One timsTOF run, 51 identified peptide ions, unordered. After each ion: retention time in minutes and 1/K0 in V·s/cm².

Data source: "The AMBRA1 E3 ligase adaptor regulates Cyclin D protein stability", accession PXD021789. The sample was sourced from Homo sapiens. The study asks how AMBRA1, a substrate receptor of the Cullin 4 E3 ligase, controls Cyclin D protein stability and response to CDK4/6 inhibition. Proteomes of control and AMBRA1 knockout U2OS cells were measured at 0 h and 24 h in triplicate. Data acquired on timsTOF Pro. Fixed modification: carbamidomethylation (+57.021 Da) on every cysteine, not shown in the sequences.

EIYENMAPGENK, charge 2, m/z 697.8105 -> 1/K0 0.977, RT 11.5 min
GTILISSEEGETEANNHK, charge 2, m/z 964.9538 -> 1/K0 1.191, RT 12.4 min
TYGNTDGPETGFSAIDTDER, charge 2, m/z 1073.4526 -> 1/K0 1.189, RT 18.0 min
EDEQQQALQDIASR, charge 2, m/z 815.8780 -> 1/K0 1.050, RT 16.4 min
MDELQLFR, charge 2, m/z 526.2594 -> 1/K0 0.866, RT 21.9 min
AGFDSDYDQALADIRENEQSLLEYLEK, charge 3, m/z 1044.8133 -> 1/K0 1.059, RT 39.0 min
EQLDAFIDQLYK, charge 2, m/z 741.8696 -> 1/K0 1.030, RT 28.5 min
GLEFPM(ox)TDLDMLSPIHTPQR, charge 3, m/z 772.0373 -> 1/K0 0.964, RT 29.1 min
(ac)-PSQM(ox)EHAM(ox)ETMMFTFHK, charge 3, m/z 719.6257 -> 1/K0 0.967, RT 23.3 min
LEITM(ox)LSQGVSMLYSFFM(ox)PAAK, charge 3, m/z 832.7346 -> 1/K0 1.060, RT 42.6 min
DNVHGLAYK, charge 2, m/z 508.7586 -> 1/K0 0.858, RT 6.7 min
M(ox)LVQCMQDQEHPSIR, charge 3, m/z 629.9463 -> 1/K0 0.886, RT 13.2 min
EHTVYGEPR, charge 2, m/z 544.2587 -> 1/K0 0.860, RT 3.1 min
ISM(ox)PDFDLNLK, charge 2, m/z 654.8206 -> 1/K0 0.946, RT 21.8 min
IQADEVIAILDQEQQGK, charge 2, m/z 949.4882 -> 1/K0 1.143, RT 28.4 min
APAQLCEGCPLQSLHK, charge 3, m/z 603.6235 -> 1/K0 0.882, RT 16.3 min
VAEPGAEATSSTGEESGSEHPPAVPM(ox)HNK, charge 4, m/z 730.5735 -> 1/K0 0.942, RT 10.2 min
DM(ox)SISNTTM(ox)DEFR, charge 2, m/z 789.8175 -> 1/K0 1.023, RT 12.8 min
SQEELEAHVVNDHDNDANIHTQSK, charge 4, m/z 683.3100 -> 1/K0 0.919, RT 10.7 min
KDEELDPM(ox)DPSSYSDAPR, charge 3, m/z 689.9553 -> 1/K0 0.898, RT 13.2 min
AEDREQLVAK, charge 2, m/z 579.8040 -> 1/K0 0.921, RT 3.2 min
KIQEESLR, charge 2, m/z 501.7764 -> 1/K0 0.859, RT 3.1 min
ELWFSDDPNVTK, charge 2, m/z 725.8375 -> 1/K0 1.013, RT 21.4 min
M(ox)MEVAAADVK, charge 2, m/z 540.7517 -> 1/K0 0.882, RT 8.7 min
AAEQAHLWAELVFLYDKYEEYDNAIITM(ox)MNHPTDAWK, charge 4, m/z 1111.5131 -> 1/K0 1.147, RT 41.4 min
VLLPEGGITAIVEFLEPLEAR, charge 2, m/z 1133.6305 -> 1/K0 1.262, RT 46.5 min
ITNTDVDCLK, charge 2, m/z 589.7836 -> 1/K0 0.913, RT 10.3 min
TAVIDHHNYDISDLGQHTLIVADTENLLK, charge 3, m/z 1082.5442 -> 1/K0 1.171, RT 27.1 min
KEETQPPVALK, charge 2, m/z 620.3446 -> 1/K0 0.926, RT 8.9 min
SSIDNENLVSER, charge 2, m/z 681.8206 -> 1/K0 0.966, RT 11.6 min
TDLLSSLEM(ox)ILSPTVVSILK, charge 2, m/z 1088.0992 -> 1/K0 1.262, RT 47.0 min
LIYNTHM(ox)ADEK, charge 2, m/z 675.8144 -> 1/K0 0.971, RT 6.8 min
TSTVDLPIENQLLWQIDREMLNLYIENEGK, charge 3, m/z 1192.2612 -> 1/K0 1.127, RT 43.2 min
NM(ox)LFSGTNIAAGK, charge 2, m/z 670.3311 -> 1/K0 0.968, RT 16.5 min
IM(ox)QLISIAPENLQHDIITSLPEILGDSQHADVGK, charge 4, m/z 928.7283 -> 1/K0 1.061, RT 37.7 min
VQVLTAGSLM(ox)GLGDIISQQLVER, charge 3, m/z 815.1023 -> 1/K0 1.059, RT 36.5 min
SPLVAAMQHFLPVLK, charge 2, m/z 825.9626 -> 1/K0 1.149, RT 33.2 min
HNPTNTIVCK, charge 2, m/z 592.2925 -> 1/K0 0.896, RT 4.0 min
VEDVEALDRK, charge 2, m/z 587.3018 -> 1/K0 0.920, RT 8.4 min
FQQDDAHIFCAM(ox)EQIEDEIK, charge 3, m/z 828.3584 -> 1/K0 0.965, RT 23.1 min
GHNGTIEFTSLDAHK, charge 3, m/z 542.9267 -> 1/K0 0.862, RT 13.3 min
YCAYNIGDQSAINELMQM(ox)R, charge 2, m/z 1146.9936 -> 1/K0 1.237, RT 25.0 min
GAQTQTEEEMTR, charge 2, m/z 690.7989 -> 1/K0 0.956, RT 5.3 min
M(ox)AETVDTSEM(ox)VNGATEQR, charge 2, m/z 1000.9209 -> 1/K0 1.117, RT 9.2 min
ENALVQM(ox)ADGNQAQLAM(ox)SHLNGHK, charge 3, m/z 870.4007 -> 1/K0 1.002, RT 14.9 min
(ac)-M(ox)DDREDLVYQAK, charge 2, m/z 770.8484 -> 1/K0 1.040, RT 13.0 min
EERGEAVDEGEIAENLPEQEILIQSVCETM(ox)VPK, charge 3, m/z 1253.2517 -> 1/K0 1.143, RT 28.9 min
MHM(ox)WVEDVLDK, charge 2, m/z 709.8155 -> 1/K0 0.988, RT 21.6 min
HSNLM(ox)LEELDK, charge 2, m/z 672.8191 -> 1/K0 0.955, RT 13.2 min
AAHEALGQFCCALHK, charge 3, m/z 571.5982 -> 1/K0 0.872, RT 14.2 min
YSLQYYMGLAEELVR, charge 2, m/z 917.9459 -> 1/K0 1.133, RT 38.4 min